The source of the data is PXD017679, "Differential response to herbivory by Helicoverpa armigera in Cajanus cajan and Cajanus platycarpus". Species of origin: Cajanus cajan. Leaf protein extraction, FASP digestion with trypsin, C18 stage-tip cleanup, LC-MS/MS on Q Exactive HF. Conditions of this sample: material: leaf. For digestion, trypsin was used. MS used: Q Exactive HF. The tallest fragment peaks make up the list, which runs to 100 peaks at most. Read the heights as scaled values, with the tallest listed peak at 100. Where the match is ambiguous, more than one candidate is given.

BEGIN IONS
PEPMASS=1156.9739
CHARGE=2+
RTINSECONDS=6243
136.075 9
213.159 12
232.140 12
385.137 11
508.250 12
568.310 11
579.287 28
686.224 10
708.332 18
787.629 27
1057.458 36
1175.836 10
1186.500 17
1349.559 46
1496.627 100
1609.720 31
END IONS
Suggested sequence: SEDADDAIFYESFDEAFEGR
Match probability: 0.90
Formula: C101H137N23O40
Monoisotopic mass: 2311.9393 Da
Backbone bonds with an ion: 9 of 19
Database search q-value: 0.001
Source protein: Calnexin homolog (KK1_029285, A0A151S2C8)
Taxon: Cajanus cajan
Measured neutral mass: 2311.933 Da
Cleavage: one end was not made by the enzyme
Matched peaks: y2 (232.140) | y4 (508.250) | y5 (579.287) | y6 (708.332) | y9 (1057.458) | y10 (1186.500) | y11 (1349.559) | y12 (1496.627) | y13 (1609.720) | b4-H2O (385.137) | b7-H2O (686.224) | Y immonium (136.075)